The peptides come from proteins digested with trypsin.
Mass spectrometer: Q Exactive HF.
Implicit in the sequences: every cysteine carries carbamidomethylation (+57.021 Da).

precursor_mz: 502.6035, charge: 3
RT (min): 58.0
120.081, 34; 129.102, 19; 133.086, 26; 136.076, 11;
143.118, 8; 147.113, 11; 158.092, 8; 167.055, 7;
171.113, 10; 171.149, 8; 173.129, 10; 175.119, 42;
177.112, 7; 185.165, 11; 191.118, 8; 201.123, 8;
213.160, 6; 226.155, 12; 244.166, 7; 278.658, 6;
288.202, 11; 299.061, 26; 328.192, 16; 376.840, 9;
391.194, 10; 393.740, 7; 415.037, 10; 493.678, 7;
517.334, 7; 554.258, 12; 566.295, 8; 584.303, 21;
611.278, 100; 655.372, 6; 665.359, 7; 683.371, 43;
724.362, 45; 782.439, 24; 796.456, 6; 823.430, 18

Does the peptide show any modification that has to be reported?
Negative.

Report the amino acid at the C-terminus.
Arginine, i.e. R.

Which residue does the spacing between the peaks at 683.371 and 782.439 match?
The match is valine (V): gap 99.068, residue mass 99.068.

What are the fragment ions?
y1 +R = 175.12, y3 +TD = 391.19, y4 +Y = 554.26, y5 +G = 611.28, y6 +L = 724.36, y7 +V = 823.43, b2 +PK = 226.16, b6 = 584.30, b7 +V = 683.37, b8 +V = 782.44, y1-NH3 = 158.09, b6-H2O = 566.30, b7-H2O = 665.36, a7 = 655.37, internal LG-CO = 143.12, internal LG = 171.11, internal VL-CO = 185.17, internal VL = 213.16, Y immonium = 136.08

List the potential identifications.
PKDGSVVVLGYTDR
Conf.: confident

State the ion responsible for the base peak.
For m/z 611.278, the assignment is y5: the last 5 residues (GYTDR), charge 1+.